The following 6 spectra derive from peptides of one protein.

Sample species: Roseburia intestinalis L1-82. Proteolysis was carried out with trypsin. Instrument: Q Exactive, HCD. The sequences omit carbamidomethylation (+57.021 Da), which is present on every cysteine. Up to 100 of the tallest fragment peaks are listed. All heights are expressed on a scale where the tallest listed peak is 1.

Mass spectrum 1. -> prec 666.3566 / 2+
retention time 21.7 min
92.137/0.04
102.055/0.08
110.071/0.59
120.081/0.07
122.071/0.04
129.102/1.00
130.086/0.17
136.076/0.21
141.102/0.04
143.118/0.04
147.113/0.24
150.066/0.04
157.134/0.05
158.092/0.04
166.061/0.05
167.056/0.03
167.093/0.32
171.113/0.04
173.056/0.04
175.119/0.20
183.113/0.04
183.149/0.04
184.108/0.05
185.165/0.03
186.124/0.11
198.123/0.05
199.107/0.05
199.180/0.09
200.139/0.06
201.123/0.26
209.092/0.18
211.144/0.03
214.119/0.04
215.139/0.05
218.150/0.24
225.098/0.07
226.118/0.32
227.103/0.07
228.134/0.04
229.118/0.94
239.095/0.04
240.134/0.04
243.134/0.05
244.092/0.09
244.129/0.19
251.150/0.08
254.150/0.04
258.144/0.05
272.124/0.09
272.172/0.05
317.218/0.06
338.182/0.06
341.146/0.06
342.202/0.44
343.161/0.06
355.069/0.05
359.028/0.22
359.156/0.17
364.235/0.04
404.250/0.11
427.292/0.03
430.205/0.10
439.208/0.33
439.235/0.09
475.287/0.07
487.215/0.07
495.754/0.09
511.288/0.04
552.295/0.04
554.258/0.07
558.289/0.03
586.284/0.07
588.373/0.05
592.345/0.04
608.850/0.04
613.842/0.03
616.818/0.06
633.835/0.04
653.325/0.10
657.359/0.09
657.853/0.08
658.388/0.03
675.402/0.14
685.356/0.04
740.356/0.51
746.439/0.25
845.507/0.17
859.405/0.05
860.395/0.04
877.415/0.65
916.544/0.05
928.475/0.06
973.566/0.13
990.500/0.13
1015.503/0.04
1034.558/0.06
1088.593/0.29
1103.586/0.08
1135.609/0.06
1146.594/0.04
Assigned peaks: 175.119 -> y1 +R | 338.182 -> y2 +Y | 554.258 -> y4 +DT | 653.325 -> y5 +V | 740.356 -> y6 +S | 877.415 -> y7 +H | 439.208 -> y7++ | 990.500 -> y8 +I | 495.754 -> y8++ | 1103.586 -> y9 +L | 552.295 -> y9++ | 616.818 -> y10++ +E | 229.118 -> b2 +VE | 342.202 -> b3 +L | 592.345 -> b5 +IH | 158.092 -> y1-NH3 | 859.405 -> y7-H2O | 860.395 -> y7-NH3 | 430.205 -> y7-H2O++ | 201.123 -> a2 | 215.139 -> internal-EL-CO | 225.098 -> internal-HS | 243.134 -> internal-EL | 251.150 -> internal-IH | 364.235 -> internal-LIH | 102.055 -> immonium E | 110.071 -> immonium H | 136.076 -> immonium Y
Possible peptides: {"VELIHSVDTYR": "99%"}

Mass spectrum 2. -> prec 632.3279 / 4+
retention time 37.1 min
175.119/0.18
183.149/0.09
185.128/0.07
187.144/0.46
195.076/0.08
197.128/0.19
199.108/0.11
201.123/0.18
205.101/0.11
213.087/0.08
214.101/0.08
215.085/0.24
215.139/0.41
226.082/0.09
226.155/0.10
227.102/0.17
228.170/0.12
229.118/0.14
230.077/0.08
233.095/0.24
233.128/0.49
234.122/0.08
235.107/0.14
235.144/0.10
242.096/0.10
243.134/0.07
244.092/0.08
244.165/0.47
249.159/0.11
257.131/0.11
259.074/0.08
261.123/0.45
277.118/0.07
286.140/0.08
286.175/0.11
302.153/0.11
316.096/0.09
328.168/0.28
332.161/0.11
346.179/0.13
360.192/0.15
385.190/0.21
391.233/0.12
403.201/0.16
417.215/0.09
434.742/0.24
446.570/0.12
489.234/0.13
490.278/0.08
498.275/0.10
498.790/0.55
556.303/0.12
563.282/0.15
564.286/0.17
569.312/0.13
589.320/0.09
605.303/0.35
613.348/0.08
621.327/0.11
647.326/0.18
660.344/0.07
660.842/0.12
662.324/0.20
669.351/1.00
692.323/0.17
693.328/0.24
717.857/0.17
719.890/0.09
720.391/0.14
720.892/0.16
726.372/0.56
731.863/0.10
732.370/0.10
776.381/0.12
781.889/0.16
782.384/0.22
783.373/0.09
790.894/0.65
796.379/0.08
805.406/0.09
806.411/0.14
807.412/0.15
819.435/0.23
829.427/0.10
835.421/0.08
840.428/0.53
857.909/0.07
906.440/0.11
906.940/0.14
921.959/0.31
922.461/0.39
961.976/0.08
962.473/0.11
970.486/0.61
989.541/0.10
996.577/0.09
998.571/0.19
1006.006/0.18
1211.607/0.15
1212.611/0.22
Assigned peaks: 613.348 -> y4 | 996.577 -> y7 +NRL | 498.790 -> y7++ | 556.303 -> y8++ +D | 669.351 -> y10++ +PE | 446.570 -> y10+++ | 726.372 -> y11++ +N | 790.894 -> y12++ +E | 840.428 -> y13++ +V | 921.959 -> y14++ +Y | 970.486 -> y15++ +P | 647.326 -> y15+++ | 1006.006 -> y16++ +A | 302.153 -> b3 +GLM | 403.201 -> b4 +T | 490.278 -> y7-NH3++ | 660.344 -> y10-H2O++ | 660.842 -> y10-NH3++ | 717.857 -> y11-NH3++ | 781.889 -> y12-H2O++ | 782.384 -> y12-NH3++ | 961.976 -> y15-NH3++ | 385.190 -> b4-H2O | 498.275 -> b5-H2O | 569.312 -> b6-H2O | 829.427 -> b8-H2O | 286.175 -> internal-TIA | 328.168 -> internal-LMT-H2O | 332.161 -> internal-APY | 346.179 -> internal-LMT | 360.192 -> internal-PYV | 417.215 -> internal-MTIA | 489.234 -> internal-PYVE | 922.461 -> y14++ isotope | 962.473 -> y15-NH3++ isotope
Possible peptides: {"GLMTIAPYVENPEDNRLYFRK": "99%"}

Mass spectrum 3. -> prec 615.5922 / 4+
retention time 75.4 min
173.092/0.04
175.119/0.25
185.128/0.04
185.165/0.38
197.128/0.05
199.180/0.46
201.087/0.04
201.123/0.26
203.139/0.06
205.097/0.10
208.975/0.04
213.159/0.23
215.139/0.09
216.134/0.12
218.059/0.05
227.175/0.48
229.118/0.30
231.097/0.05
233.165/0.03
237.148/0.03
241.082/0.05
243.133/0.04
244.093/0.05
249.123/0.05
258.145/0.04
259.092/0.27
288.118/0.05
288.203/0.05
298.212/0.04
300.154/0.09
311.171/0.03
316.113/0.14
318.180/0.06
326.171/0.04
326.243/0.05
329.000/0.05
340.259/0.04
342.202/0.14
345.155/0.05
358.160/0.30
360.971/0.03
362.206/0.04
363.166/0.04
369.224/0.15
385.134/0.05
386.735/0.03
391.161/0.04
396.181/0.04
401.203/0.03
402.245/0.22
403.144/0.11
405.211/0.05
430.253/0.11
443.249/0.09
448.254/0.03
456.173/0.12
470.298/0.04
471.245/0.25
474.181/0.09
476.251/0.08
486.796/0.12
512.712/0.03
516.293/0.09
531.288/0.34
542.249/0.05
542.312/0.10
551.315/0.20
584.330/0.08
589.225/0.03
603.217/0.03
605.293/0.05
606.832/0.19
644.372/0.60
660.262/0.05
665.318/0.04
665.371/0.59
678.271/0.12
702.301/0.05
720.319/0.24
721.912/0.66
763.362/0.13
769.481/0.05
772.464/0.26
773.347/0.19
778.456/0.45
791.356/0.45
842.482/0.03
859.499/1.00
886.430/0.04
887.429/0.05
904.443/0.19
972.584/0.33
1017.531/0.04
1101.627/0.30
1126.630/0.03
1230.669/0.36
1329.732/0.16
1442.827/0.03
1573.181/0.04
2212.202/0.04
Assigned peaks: 175.119 -> y1 +R | 288.203 -> y2 +I | 402.245 -> y3 +N | 531.288 -> y4 +E | 644.372 -> y5 +L | 772.464 -> y6 +K | 386.735 -> y6++ | 859.499 -> y7 +S | 430.253 -> y7++ | 972.584 -> y8 +I | 486.796 -> y8++ | 1101.627 -> y9 +E | 551.315 -> y9++ | 1230.669 -> y10 +E | 1329.732 -> y11 +V | 665.371 -> y11++ | 1442.827 -> y12 +L | 721.912 -> y12++ | 778.456 -> y13++ +L | 205.097 -> b2 +FG | 318.180 -> b3 +I | 405.211 -> b4 +S | 476.251 -> b5 +A | 605.293 -> b6 +E | 720.319 -> b7 +D | 791.356 -> b8 +A | 904.443 -> b9 +I | 1017.531 -> b10 +L | 542.312 -> y9-H2O++ | 606.832 -> y10-H2O++ | 773.347 -> b8-H2O | 886.430 -> b9-H2O | 448.254 -> a5 | 763.362 -> a8 | 173.092 -> internal-AE-CO | 185.128 -> internal-AI | 185.165 -> internal-LV-CO | 199.180 -> internal-IL-CO | 201.087 -> internal-AE | 201.123 -> internal-IS | 213.159 -> internal-LV | 215.139 -> internal-EI-CO | 216.134 -> internal-SK | 227.175 -> internal-IL | 229.118 -> internal-VE | 231.097 -> internal-EE-CO | 241.082 -> internal-EE-H2O | 243.133 -> internal-EI | 244.093 -> internal-EN | 258.145 -> internal-GIS | 259.092 -> internal-EE | 288.118 -> internal-SAE | 298.212 -> internal-AIL | 300.154 -> internal-DAI | 316.113 -> internal-AED | 326.243 -> internal-LLV | 340.259 -> internal-ILL | 342.202 -> internal-LVE | 358.160 -> internal-VEE | 401.203 -> internal-ISAE | 403.144 -> internal-SAED | 471.245 -> internal-LVEE
Possible peptides: {"FGISAEDAILLVEEISKLENIR": "99%"}

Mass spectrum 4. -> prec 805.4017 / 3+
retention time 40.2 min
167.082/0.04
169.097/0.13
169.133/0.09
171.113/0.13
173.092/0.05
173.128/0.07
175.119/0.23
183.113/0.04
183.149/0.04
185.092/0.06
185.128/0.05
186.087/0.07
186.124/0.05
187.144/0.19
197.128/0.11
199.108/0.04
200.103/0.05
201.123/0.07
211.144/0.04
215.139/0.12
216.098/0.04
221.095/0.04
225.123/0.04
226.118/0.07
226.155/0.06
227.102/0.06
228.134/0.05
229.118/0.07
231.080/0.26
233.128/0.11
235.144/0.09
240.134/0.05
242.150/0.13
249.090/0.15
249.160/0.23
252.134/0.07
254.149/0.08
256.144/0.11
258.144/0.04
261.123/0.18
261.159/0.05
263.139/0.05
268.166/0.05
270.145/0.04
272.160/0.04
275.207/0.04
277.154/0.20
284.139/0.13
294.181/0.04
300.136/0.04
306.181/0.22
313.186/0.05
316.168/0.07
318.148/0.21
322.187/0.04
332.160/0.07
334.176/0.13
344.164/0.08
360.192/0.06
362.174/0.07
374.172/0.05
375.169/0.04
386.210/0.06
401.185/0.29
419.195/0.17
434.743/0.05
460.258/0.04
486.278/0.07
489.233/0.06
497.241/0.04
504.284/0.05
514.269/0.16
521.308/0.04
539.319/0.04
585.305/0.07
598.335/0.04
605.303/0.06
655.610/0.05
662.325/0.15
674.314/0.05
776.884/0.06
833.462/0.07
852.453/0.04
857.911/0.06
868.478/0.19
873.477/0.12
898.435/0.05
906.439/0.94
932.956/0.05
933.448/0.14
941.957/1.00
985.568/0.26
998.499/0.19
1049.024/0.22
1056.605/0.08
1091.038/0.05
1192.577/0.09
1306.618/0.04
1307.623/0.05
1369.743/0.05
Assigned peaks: 175.119 -> y1 +R | 322.187 -> y2 +F | 598.335 -> y4 +LY | 868.478 -> y6 +NR | 434.743 -> y6++ | 605.303 -> y9++ +PED | 662.325 -> y10++ +N | 857.911 -> y13++ +YVE | 906.439 -> y14++ +P | 941.957 -> y15++ +A | 998.499 -> y16++ +I | 1049.024 -> y17++ +T | 171.113 -> b2 +GL | 318.148 -> b3 +M[Oxidation] | 419.195 -> b4 +T | 1192.577 -> y9-NH3 | 1306.618 -> y10-NH3 | 932.956 -> y15-H2O++ | 933.448 -> y15-NH3++ | 254.149 -> b3-CH4SO | 300.136 -> b3-H2O | 401.185 -> b4-H2O | 514.269 -> b5-H2O | 539.319 -> b6-CH4SO | 585.305 -> b6-H2O | 169.097 -> internal-AP | 185.128 -> internal-IA | 187.144 -> internal-TI-CO | 197.128 -> internal-TI-H2O | 199.108 -> internal-PE-CO | 201.123 -> internal-VE-CO | 215.139 -> internal-TI | 221.095 -> internal-M[Oxidation]T-CO | 227.102 -> internal-PE | 229.118 -> internal-VE | 231.080 -> internal-M[Oxidation]T-H2O | 233.128 -> internal-PY-CO | 235.144 -> internal-YV-CO | 249.090 -> internal-M[Oxidation]T | 249.160 -> internal-LY-CO | 261.123 -> internal-PY | 263.139 -> internal-YV | 277.154 -> internal-LY | 332.160 -> internal-APY | 344.164 -> internal-LM[Oxidation]T-H2O | 360.192 -> internal-PYV | 362.174 -> internal-LM[Oxidation]T | 489.233 -> internal-PYVE | 1307.623 -> y10-NH3 isotope
Possible peptides: {"GLM[Oxidation]TIAPYVENPEDNRLYFR": "99%"}

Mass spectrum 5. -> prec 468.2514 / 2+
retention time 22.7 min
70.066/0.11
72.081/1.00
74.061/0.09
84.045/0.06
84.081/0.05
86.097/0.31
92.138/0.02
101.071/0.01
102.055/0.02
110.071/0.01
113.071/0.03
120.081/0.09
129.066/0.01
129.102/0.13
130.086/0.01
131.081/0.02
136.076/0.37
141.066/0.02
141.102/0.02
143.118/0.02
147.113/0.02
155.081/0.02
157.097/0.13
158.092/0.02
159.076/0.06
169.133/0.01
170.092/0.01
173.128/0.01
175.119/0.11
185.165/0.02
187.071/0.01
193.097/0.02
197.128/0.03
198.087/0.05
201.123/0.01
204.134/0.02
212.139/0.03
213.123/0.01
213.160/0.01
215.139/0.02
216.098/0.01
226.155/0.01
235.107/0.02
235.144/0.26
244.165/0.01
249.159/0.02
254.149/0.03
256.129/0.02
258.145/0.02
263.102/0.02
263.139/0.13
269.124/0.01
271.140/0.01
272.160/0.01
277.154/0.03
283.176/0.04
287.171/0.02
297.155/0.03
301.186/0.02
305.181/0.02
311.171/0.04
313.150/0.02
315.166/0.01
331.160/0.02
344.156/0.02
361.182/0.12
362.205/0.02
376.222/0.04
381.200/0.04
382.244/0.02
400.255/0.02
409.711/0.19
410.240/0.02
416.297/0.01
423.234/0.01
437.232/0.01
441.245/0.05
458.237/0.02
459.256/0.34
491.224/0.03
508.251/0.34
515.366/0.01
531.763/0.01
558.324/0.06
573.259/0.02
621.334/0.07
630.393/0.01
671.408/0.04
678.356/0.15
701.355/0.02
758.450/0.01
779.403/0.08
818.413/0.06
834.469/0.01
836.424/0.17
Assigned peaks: 175.119 -> y1 +R | 361.182 -> y3 +GE | 508.251 -> y4 +F | 621.334 -> y5 +I | 311.171 -> y5++ | 678.356 -> y6 +G | 779.403 -> y7 +T | 836.424 -> y8 +G | 157.097 -> b2 +VG | 258.145 -> b3 +T | 315.166 -> b4 +G | 158.092 -> y1-NH3 | 344.156 -> y3-NH3 | 491.224 -> y4-NH3 | 381.200 -> y7-H2O++ | 818.413 -> y8-H2O | 409.711 -> y8-H2O++ | 297.155 -> b4-H2O | 410.240 -> b5-H2O | 129.102 -> a2 | 287.171 -> a4 | 131.081 -> internal-GT-CO | 141.066 -> internal-GT-H2O | 159.076 -> internal-GT | 187.071 -> internal-GE | 198.087 -> internal-GTG-H2O | 216.098 -> internal-GTG | 254.149 -> internal-TGI-H2O | 272.160 -> internal-TGI | 72.081 -> immonium V | 74.061 -> immonium T | 84.045 -> immonium E-H2O | 86.097 -> immonium L/I | 102.055 -> immonium E | 120.081 -> immonium F
Possible peptides: {"VGTGIFGER": "99%"}
Probably mixed in: VYLVPGTGK (2+), giving 147.113 -> y1 | 204.134 -> y2 | 263.139 -> b2 | 305.181 -> y3 | 362.205 -> y4 | 376.222 -> b3 | 459.256 -> y5 | 558.324 -> y6 | 671.408 -> y7 | 834.469 -> y8

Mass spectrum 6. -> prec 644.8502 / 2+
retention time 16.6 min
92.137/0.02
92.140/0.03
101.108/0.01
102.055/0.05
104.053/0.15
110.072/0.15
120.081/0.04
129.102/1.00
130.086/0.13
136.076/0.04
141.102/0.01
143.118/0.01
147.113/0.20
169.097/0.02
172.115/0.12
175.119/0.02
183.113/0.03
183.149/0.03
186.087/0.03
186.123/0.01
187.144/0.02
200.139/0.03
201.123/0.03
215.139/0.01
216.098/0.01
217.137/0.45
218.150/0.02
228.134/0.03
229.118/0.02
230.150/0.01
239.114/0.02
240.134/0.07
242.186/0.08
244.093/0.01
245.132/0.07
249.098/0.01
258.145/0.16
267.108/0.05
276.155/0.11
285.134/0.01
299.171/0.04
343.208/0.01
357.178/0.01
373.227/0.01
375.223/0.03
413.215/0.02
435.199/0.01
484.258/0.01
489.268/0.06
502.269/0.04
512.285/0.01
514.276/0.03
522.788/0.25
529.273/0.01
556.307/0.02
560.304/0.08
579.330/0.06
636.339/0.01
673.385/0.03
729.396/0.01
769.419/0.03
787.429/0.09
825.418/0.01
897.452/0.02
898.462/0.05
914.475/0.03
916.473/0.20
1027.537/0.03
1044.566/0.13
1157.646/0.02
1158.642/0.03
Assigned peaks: 147.113 -> y1 +K | 276.155 -> y2 +E | 375.223 -> y3 +V | 489.268 -> y4 +N | 560.304 -> y5 +A | 673.385 -> y6 +L | 787.429 -> y7 +N | 916.473 -> y8 +E | 1044.566 -> y9 +K | 522.788 -> y9++ | 1157.646 -> y10 +L | 579.330 -> y10++ | 245.132 -> b2 +ML | 373.227 -> b3 +K | 502.269 -> b4 +E | 729.396 -> b6 +NL | 914.475 -> b8 +AN | 129.102 -> y1-H2O | 130.086 -> y1-NH3 | 258.145 -> y2-H2O | 769.419 -> y7-H2O | 898.462 -> y8-H2O | 1027.537 -> y9-NH3 | 514.276 -> y9-NH3++ | 484.258 -> b4-H2O | 897.452 -> b8-NH3 | 217.137 -> a2 | 636.339 -> p-NH3++ | 186.087 -> internal-AN | 200.139 -> internal-NL-CO | 201.123 -> internal-VE-CO | 216.098 -> internal-EN-CO | 228.134 -> internal-NL | 229.118 -> internal-VE | 242.186 -> internal-LK | 244.093 -> internal-EN | 299.171 -> internal-NLA | 357.178 -> internal-ENL | 413.215 -> internal-NLAN | 101.108 -> immonium K | 102.055 -> immonium E | 104.053 -> immonium M
Possible peptides: {"MLKENLANVEK": "99%"}

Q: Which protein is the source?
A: Pyridoxal phosphate homeostasis protein (RIL182_01928, C7GEA9).

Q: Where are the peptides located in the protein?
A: MLKENLANVEK (1-11), VELIHSVDTYR (91-101), FGISAEDAILLVEEISKLENIR (132-153), GLMTIAPYVENPEDNRLYFR (156-175), GLMTIAPYVENPEDNRLYFRK (156-176), VGTGIFGER (218-226).

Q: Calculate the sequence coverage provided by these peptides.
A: 74 of 231 residues, which is 32%.